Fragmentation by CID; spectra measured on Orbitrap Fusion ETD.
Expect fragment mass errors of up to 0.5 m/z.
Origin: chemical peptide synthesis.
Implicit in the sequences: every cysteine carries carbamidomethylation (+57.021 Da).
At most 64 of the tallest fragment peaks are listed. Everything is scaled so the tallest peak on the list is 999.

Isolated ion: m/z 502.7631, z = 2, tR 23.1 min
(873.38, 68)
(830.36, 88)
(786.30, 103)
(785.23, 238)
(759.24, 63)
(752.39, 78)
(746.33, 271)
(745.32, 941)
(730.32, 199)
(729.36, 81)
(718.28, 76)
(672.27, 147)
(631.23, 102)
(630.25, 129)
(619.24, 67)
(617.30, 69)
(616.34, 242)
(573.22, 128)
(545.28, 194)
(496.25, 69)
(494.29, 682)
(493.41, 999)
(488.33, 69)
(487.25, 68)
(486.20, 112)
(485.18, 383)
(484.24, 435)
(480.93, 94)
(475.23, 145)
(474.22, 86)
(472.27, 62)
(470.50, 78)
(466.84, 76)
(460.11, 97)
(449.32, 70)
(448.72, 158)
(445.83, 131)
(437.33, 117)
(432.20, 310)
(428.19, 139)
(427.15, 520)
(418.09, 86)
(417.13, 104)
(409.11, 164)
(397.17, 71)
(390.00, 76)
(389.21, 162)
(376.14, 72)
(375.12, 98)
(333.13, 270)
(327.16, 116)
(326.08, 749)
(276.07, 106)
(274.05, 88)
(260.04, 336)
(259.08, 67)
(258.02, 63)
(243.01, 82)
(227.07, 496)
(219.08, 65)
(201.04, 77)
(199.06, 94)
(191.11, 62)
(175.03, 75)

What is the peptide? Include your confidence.
#1 MQEALVSAR - 99%

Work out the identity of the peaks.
{"175.03": "y1", "333.13": "y3", "432.20": "y4", "545.28": "y5", "616.34": "y6", "745.32": "y7", "873.38": "y8", "437.33": "y8^2", "260.04": "b2", "389.21": "b3", "460.11": "b4", "573.22": "b5", "672.27": "b6", "759.24": "b7", "830.36": "b8", "243.01": "b2-NH3", "493.41": "p-H2O^2", "617.30": "y6+i", "746.33": "y7+i"}

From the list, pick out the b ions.
b2, b3, b4, b5, b6, b7 and b8.

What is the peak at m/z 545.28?
It is y5 at m/z 545.28: the last 5 residues (LVSAR), charge 1+.

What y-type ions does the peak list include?
y1, y3, y4, y5, y6, y7 and y8.

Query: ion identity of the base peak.
For m/z 493.41, the assignment is p-H2O^2: the whole peptide after loss of water.